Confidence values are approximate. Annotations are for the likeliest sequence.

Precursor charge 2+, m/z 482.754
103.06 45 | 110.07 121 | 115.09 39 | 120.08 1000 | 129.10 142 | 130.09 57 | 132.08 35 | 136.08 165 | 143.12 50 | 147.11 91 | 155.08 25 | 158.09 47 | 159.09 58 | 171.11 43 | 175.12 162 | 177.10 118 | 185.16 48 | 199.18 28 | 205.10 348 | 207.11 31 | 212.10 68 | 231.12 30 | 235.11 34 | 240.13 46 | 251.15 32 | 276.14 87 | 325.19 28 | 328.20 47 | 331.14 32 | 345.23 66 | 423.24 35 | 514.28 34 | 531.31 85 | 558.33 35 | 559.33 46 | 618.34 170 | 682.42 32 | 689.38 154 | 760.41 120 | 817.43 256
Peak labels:
175.12: y1 +R
345.23: y3 +GI
531.31: y4 +W
618.34: y5 +S
689.38: y6 +A
760.41: y7 +A
817.43: y8 +G
205.10: b2 +FG
276.14: b3 +A
158.09: y1-NH3
328.20: y3-NH3
514.28: y4-NH3
177.10: a2
143.12: GI-CO internal
171.11: GI internal
331.14: SWG internal
120.08: immonium F
159.09: immonium W
Proposed sequence: FGAASWGIR
Chance of being right: 99%
Lower-ranked matches: none in contention
Formula: C45H65N13O11 | Calculated mass: 963.4926 Da | Explained intensity: 70% | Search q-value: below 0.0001 | Source protein: RNA-3'-phosphate cyclase (NCU02675, Q7SH54) | Position in protein: 370-378 | Protein's organism: Neurospora crassa | Precursor neutral mass: 963.493 Da | Order not fixed by the main ion series: G7-I8

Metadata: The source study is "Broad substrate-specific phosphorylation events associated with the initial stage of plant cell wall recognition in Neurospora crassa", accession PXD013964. Sample organism: Neurospora crassa. The sample: strain: FGSC 2489; genotype: wild type; medium: Vogel's salts, pre-grown on 2% sucrose; treatment: D-xylose; dose: 2 mM; time: 2 minute. Proteolysis: trypsin. Tandem mass spectra were obtained on Q Exactive.